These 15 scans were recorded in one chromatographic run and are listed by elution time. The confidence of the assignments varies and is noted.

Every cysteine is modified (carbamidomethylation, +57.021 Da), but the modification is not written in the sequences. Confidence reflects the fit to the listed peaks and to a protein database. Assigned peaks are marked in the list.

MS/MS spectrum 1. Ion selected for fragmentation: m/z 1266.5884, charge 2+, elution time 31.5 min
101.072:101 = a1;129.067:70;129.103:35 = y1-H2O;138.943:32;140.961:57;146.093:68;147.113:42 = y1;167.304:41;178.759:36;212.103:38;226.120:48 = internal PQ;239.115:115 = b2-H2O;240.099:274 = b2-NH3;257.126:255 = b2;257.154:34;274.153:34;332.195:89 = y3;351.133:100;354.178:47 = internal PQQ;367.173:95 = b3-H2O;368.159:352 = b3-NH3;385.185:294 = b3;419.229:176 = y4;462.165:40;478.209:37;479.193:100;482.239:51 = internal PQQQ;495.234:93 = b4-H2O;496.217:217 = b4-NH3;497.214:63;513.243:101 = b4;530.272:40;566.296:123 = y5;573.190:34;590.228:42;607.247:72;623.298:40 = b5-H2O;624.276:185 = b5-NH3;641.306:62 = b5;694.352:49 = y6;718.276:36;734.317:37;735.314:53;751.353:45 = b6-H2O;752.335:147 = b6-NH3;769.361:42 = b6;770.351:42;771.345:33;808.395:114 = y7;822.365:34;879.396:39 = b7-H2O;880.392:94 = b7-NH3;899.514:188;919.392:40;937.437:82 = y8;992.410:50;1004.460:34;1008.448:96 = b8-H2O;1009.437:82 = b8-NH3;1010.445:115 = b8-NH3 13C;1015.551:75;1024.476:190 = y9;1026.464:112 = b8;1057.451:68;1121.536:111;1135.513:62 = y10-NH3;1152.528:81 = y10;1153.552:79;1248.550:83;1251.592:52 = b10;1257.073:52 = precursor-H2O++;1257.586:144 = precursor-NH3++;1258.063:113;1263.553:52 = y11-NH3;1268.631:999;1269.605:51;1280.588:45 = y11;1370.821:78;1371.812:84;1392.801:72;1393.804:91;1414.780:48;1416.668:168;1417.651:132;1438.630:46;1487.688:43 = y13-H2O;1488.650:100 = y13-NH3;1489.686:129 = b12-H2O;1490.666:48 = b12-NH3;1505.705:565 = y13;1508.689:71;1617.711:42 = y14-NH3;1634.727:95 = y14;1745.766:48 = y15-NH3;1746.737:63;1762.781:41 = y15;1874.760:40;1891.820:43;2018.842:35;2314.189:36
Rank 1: QQQQQQQEPQQQSENQFSGQK isolated at M+1
How sure: 99%
Elemental formula: C102H159N35O41 | Bonds covered: 17 of 20 | Species: Candida albicans | Measured neutral mass: 2531.162 Da (M+1 peak)

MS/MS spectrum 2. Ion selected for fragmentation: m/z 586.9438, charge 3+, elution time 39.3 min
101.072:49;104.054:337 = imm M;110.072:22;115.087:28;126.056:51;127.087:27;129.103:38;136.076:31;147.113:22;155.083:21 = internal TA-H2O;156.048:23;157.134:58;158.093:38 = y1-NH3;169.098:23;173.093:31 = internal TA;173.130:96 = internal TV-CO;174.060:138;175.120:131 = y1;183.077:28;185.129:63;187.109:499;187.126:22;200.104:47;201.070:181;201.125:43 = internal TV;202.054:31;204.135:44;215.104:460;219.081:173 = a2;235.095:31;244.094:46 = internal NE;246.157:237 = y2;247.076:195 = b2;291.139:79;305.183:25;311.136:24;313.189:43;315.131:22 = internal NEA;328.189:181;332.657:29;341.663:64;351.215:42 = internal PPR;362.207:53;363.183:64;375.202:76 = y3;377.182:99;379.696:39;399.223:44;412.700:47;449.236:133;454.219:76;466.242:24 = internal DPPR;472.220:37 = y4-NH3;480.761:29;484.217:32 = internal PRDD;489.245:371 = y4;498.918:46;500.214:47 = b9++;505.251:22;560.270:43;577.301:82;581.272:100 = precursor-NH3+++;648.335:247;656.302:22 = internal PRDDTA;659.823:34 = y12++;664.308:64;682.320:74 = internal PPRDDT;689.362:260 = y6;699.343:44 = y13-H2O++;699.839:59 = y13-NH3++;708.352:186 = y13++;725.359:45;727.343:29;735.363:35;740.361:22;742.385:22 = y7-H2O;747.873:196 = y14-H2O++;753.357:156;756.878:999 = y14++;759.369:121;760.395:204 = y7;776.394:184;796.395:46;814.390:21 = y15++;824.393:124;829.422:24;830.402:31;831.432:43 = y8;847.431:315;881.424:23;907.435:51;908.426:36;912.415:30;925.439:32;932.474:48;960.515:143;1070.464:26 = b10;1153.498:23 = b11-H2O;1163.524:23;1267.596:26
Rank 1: MDPPRDDTAATVNEAR
How sure: 99%
Elemental formula: C70H115N23O28S | Precursor error: +5.3 ppm | Bonds covered: 11 of 15 | Species: Candida albicans | Measured neutral mass: 1757.810 Da

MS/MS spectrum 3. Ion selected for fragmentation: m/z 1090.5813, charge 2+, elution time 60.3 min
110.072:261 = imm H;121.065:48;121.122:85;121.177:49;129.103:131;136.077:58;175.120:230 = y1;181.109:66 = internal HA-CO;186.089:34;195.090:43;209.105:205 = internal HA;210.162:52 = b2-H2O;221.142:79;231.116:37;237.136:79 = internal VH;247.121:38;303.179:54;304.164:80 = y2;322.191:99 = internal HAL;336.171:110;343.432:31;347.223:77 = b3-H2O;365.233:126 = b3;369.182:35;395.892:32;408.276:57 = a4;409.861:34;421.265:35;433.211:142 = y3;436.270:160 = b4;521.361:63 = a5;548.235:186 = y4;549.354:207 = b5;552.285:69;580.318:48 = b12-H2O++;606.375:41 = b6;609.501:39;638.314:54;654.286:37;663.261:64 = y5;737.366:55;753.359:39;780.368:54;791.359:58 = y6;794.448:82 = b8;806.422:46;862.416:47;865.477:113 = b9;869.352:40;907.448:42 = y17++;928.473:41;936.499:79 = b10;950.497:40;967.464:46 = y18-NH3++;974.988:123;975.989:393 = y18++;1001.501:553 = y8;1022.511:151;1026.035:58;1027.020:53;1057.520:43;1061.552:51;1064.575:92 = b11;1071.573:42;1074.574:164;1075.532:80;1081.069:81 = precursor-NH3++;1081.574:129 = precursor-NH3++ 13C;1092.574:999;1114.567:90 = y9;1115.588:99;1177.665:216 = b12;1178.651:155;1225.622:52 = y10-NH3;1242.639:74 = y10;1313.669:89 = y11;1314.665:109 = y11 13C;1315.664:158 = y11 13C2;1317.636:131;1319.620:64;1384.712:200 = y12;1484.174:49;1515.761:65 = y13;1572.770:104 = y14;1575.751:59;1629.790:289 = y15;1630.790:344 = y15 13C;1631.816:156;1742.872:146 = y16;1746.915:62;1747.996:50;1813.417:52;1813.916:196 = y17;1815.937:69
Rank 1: KVHALGGMAAQIPIKDDEER isolated at M+2
How sure: 99%
Elemental formula: C93H156N28O30S | Bonds covered: 17 of 19 | Species: Candida albicans | Measured neutral mass: 2179.148 Da (M+2 peak)

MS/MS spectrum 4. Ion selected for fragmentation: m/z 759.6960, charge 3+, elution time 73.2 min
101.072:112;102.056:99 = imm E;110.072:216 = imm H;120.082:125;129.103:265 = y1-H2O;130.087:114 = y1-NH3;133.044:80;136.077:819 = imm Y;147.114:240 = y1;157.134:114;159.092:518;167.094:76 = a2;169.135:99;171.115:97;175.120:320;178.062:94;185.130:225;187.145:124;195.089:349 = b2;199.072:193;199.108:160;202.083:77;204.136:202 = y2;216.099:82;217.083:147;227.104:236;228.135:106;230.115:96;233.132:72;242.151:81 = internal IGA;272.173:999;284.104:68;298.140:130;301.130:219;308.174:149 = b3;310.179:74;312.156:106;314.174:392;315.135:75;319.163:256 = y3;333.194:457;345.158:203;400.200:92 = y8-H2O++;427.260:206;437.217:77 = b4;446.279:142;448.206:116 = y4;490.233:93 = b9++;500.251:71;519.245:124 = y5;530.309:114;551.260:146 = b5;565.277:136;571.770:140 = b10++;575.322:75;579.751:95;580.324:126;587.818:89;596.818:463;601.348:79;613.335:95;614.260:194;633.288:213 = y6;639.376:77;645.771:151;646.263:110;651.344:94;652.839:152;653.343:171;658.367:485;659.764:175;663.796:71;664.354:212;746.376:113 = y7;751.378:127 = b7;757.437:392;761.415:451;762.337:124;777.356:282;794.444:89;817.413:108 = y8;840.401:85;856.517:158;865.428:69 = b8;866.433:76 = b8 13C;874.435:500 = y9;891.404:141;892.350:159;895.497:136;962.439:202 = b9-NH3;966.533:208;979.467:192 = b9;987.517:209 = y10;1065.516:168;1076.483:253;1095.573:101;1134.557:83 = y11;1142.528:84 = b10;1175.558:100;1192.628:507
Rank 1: GHLENISNNYM[Oxidation]IGAINAEN[Deamidated]GK isolated at M+1
How sure: 90%
Elemental formula: C95H150N28O35S | Bonds covered: 18 of 20 | Species: Candida albicans | Measured neutral mass: 2276.066 Da (M+1 peak)

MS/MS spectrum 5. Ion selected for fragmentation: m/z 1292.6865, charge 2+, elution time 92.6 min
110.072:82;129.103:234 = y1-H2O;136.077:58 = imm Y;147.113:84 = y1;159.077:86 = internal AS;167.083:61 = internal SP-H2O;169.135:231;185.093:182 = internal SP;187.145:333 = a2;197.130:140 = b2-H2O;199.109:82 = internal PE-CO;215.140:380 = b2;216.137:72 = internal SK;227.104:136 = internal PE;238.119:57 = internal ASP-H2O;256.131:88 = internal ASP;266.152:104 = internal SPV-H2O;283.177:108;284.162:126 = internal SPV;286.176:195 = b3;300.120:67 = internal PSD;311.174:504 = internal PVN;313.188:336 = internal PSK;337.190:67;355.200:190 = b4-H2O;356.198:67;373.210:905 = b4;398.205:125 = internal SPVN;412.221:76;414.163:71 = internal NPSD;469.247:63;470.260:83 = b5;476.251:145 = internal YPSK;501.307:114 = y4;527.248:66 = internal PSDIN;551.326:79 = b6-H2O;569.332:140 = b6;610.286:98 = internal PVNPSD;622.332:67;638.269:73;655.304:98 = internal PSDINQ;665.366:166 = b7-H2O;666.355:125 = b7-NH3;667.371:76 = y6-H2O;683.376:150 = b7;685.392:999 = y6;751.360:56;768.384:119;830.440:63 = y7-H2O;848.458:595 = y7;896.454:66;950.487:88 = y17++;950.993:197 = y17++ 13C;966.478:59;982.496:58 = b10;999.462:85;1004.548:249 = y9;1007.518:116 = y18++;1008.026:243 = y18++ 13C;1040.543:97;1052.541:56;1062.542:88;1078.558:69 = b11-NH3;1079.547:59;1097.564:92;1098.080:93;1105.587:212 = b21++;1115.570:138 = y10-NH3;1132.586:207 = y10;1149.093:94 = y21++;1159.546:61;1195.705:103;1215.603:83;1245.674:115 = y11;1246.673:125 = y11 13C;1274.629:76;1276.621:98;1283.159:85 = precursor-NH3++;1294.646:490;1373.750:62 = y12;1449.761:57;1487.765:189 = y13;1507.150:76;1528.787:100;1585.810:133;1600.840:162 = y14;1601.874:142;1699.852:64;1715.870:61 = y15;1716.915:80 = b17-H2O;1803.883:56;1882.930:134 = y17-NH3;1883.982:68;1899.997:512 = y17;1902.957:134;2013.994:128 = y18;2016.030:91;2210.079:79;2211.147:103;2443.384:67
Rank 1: TLASPVNPSDINQIQGVYPSKPEK isolated at M+2
How sure: 99%
Elemental formula: C114H184N30O38 | Bonds covered: 18 of 23 | Species: Candida albicans | Measured neutral mass: 2583.358 Da (M+2 peak)

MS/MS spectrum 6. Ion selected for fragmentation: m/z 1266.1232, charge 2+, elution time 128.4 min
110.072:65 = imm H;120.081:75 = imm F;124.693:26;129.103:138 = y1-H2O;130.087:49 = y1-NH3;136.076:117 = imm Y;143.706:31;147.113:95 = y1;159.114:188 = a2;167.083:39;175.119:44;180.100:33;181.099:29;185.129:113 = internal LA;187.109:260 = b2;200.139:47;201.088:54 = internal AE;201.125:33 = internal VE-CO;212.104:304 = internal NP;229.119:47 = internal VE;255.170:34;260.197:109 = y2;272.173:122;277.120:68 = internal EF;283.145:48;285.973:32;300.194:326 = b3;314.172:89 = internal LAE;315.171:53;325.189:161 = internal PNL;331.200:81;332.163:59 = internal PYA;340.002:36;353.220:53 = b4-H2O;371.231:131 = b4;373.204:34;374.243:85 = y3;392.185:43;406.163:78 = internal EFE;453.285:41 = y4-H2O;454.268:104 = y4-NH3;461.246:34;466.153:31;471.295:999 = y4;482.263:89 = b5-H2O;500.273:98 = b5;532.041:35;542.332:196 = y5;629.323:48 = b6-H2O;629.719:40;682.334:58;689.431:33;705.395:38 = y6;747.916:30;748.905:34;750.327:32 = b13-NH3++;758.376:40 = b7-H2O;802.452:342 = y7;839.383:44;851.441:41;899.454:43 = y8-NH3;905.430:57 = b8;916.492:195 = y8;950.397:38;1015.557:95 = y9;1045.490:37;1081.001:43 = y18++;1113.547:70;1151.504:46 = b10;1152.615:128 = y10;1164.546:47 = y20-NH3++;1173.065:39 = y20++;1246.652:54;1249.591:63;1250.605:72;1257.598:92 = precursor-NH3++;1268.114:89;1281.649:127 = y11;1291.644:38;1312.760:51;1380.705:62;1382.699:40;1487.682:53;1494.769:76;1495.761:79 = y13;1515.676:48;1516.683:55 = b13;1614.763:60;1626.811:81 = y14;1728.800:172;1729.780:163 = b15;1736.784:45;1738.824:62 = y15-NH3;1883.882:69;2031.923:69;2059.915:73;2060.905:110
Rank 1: SVLAEFEEMN[Deamidated]VEHVNPYAPNLK
How sure: 80%
Other candidates: SVLAEFEEMNVEHVNPYAPNLK isolated at M+1 [10%]
Either deamidation, or the instrument picked a heavier isotope.
Species: Candida albicans | Measured neutral mass: 2530.232 Da

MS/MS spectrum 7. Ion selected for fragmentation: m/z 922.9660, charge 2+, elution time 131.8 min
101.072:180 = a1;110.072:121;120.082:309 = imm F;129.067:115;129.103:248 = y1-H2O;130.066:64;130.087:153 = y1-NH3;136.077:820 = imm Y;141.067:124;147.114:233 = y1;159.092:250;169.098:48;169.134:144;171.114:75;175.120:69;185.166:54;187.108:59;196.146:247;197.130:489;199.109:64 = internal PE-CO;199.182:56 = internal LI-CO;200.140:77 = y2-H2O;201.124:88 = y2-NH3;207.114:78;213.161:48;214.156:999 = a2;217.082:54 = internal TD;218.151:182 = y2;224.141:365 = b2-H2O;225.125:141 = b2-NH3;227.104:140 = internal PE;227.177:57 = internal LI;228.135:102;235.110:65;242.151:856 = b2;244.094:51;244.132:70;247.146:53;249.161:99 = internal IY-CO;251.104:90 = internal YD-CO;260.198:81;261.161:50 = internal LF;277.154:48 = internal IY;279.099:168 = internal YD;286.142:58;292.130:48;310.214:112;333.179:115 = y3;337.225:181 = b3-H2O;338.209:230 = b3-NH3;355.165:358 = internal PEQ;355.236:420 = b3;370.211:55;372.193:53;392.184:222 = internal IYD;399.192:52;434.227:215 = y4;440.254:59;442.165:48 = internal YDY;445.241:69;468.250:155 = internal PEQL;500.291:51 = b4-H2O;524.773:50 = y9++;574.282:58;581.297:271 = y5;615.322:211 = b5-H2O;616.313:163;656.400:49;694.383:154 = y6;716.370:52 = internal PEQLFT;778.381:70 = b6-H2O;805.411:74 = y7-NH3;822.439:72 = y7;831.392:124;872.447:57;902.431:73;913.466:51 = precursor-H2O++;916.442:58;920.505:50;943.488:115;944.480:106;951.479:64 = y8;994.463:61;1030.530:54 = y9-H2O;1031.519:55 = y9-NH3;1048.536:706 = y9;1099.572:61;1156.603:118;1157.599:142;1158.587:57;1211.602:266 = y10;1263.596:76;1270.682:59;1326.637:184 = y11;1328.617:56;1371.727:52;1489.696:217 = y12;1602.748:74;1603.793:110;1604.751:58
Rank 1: QLIYDYPEQLFTDAK isolated at M+1
How sure: 99%
Elemental formula: C86H126N18O27 | Bonds covered: 13 of 14 | Species: Candida albicans | Measured neutral mass: 1843.917 Da (M+1 peak)

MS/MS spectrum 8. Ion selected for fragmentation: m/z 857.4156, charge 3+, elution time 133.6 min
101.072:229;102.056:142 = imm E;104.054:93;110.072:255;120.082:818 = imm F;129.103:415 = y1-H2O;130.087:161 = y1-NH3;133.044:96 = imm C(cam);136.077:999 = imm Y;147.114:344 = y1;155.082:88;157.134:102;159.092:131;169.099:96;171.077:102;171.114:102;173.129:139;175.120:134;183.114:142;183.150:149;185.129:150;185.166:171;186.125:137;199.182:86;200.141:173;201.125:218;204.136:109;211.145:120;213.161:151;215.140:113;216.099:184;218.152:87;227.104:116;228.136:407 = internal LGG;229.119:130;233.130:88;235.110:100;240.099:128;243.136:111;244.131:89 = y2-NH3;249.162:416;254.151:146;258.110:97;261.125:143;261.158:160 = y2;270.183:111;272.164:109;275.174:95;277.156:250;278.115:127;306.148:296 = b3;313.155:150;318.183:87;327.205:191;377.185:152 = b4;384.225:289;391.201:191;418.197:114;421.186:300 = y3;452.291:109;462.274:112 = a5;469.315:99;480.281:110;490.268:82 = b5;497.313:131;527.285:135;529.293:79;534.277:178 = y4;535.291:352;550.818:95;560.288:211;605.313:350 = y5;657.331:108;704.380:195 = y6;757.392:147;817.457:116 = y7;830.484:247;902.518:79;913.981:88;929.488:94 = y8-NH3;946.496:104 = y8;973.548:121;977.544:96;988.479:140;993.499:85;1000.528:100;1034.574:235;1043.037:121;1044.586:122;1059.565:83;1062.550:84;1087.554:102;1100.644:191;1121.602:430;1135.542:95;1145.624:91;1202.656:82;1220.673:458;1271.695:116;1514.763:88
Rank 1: AAYALGGLGSGFADNEEELVALCNK isolated at M+1
How sure: 75%
Other candidates: AAYALGGLGSGFADN[Deamidated]EEELVALCNK [15%]
Either deamidation, or the instrument picked a heavier isotope.
Species: Candida albicans | Measured neutral mass: 2569.225 Da (M+1 peak)

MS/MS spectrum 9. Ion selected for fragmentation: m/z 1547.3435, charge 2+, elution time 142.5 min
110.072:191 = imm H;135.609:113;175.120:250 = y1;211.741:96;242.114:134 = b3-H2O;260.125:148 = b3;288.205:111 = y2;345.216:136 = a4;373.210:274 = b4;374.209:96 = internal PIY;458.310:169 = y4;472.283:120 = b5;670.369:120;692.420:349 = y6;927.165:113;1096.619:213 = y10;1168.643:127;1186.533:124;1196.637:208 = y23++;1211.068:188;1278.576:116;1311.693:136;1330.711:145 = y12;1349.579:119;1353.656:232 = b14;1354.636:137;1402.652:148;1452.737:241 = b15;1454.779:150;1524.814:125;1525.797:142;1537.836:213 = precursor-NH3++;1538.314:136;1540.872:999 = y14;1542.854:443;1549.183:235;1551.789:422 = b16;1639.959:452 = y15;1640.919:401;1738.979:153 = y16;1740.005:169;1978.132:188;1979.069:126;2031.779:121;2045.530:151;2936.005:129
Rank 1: TTGIVLDSGDGVTHVVPIYAGFSLPHGILR isolated at M+2
How sure: 90%
Elemental formula: C141H223N37O41 | Bonds covered: 13 of 29 | Measured neutral mass: 3092.672 Da (M+2 peak)

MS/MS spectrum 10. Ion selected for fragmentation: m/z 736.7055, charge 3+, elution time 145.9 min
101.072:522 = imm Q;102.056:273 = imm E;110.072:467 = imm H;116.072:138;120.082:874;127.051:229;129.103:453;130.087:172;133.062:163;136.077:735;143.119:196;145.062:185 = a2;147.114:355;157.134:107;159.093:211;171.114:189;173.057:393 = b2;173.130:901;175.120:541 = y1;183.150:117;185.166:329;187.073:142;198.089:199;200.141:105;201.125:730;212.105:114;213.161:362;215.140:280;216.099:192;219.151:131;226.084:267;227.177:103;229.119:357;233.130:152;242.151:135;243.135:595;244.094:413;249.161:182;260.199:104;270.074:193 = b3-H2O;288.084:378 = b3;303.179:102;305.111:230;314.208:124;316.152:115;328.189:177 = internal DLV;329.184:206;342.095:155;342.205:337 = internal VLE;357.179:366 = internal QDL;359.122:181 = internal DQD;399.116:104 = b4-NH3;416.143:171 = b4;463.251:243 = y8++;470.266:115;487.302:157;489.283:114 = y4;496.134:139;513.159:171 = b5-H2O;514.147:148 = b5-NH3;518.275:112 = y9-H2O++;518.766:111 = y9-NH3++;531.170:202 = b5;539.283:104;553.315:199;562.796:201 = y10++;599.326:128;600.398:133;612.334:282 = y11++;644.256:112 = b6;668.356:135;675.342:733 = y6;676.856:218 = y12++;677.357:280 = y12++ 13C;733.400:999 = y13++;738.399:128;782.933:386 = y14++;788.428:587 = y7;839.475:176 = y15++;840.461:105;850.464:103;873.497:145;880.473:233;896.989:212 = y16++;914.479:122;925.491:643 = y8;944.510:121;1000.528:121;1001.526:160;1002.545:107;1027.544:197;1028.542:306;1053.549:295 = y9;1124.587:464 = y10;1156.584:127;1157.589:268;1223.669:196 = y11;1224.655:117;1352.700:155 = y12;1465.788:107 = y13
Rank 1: N[Deamidated]GDQDLVLEVAQHLGENTVR
How sure: 99%
Elemental formula: C92H150N28O35 | Precursor error: +5.8 ppm | Bonds covered: 15 of 19 | Species: Candida albicans | Measured neutral mass: 2207.095 Da

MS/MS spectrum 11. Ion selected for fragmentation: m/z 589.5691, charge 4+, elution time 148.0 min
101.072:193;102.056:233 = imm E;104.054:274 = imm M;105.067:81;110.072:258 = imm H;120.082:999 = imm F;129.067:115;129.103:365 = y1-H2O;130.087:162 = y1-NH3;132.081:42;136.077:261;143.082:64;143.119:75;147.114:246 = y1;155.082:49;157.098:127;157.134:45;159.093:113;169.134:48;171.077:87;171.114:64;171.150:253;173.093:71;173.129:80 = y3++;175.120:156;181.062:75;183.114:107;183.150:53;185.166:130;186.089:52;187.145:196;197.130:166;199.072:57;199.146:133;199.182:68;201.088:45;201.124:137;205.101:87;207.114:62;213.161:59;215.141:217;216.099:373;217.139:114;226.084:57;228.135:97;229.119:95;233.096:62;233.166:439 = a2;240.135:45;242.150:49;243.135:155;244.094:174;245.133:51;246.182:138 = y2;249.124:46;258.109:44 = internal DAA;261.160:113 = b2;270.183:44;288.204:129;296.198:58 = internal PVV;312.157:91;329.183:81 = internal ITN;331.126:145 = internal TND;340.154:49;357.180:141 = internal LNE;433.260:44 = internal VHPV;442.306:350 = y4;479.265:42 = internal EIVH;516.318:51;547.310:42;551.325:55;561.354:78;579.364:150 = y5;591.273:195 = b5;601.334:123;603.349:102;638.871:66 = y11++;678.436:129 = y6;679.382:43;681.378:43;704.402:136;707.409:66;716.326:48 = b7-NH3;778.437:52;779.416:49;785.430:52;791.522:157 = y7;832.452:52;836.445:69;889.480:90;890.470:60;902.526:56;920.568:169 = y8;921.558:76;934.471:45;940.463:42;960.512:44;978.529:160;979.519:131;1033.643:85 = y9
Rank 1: FITNDAATMLNELEIVHPVVK isolated at M+1
How sure: 98%
Elemental formula: C106H172N26O32S | Bonds covered: 12 of 20 | Species: Candida albicans | Measured neutral mass: 2354.247 Da (M+1 peak)

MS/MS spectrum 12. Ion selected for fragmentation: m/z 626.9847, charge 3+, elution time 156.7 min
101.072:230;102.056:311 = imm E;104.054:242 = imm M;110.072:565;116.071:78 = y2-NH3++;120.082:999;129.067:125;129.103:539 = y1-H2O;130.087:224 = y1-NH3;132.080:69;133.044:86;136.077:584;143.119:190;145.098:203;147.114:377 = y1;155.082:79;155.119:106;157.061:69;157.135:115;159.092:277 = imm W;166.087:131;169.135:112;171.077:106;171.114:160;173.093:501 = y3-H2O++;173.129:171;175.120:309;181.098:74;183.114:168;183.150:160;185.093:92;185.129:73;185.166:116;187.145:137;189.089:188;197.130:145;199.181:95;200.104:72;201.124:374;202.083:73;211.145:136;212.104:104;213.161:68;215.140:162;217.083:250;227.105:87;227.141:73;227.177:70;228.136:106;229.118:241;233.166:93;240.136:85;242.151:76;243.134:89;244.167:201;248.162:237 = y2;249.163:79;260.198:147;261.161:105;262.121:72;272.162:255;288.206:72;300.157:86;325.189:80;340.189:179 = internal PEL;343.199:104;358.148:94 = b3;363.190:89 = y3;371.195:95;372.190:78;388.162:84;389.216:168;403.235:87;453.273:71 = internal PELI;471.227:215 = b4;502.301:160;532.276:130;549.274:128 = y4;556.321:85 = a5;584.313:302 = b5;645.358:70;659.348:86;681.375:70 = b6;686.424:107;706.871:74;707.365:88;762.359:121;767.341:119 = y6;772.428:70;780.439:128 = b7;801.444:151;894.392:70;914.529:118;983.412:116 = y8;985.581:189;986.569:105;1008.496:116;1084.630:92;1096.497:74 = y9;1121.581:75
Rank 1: MPELIPVLSESMWDTK isolated at M+3
How sure: 99%
Elemental formula: C84H134N18O26S2 | Bonds covered: 11 of 15 | Species: Candida albicans | Measured neutral mass: 1877.932 Da (M+3 peak)

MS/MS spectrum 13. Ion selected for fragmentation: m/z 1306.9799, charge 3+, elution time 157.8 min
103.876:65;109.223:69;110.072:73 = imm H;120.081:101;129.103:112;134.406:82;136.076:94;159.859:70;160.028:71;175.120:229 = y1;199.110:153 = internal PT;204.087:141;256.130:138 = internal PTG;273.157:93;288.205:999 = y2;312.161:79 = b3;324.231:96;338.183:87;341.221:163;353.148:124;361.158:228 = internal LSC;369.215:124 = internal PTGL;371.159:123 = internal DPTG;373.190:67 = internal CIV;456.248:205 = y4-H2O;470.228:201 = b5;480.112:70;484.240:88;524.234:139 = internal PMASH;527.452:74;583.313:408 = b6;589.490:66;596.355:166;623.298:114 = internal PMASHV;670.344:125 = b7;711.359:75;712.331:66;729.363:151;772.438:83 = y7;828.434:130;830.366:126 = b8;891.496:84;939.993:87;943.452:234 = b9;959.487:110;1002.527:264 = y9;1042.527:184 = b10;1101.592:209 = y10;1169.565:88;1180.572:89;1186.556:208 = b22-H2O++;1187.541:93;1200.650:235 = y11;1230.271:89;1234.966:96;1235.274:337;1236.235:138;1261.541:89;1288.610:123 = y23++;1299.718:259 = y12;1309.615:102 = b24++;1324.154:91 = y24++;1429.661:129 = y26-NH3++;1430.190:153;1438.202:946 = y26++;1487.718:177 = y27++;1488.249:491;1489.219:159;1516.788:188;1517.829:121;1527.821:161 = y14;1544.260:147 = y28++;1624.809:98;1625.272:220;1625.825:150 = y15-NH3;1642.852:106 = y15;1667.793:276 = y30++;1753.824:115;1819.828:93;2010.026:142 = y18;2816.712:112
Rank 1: VDPTGLSCIVPMASHVDQTEHDLDVVVTEQGLADLR isolated at M+2
How sure: 99%
Elemental formula: C166H270N46O59S2 | Bonds covered: 19 of 35 | Species: Candida albicans | Measured neutral mass: 3917.918 Da (M+2 peak)

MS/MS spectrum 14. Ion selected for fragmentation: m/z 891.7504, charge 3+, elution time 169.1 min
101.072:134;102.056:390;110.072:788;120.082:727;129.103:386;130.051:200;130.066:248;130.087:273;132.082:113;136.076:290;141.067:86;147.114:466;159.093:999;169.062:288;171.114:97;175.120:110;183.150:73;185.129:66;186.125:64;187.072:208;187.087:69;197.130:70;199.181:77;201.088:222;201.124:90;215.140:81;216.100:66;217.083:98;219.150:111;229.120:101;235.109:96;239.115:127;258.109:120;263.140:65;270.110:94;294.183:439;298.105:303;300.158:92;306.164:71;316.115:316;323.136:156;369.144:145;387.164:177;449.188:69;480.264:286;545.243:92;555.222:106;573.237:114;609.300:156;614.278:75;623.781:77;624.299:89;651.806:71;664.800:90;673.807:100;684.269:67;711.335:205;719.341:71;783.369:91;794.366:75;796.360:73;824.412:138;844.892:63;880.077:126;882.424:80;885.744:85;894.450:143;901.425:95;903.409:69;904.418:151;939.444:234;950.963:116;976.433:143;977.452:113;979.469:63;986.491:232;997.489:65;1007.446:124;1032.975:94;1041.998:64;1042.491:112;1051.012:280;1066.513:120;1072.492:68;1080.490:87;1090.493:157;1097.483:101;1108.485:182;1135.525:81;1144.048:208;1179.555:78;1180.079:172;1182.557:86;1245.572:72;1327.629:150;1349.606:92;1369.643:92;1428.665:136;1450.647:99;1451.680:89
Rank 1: not identified
Measured neutral mass: 2672.229 Da

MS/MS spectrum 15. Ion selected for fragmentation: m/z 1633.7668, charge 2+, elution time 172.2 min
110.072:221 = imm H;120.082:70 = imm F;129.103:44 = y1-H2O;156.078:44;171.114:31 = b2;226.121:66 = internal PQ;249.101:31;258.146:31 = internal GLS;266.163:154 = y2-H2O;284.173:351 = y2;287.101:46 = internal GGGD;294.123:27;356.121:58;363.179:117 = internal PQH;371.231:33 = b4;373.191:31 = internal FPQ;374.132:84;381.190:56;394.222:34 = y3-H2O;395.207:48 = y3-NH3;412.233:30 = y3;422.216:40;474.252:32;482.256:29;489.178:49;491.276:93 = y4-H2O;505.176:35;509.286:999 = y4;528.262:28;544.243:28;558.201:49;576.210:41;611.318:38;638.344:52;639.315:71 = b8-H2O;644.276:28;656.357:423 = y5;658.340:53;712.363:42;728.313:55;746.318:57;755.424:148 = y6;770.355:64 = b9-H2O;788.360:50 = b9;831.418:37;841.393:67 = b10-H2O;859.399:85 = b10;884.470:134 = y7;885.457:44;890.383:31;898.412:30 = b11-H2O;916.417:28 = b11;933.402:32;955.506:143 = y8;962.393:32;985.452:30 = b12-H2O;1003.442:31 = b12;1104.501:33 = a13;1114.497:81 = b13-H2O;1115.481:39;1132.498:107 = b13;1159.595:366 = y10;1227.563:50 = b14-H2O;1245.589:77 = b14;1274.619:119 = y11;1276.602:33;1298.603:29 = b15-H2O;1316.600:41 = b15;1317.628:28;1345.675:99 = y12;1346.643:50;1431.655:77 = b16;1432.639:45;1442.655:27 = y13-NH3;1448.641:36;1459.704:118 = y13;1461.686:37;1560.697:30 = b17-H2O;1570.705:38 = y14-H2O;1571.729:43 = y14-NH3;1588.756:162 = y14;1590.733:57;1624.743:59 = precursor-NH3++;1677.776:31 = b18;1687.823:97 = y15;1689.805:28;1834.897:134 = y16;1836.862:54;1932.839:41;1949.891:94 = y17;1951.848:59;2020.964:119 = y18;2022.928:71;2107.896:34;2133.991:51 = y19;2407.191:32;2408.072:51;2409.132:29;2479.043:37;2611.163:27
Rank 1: LGLSGGGDMAGSEIADFVENADGFAEVFPQHK isolated at M+1
How sure: 99%
Elemental formula: C143H213N37O49S | Bonds covered: 23 of 31 | Species: Candida albicans | Measured neutral mass: 3265.519 Da (M+1 peak)

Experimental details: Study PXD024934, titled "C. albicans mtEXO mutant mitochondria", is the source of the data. Sample source (organism): Candida albicans. The sample: material: isolated mitochondria; extract: FASP trypsin digest. Protein cleavage by trypsin. Setup: LTQ Orbitrap Elite, HCD.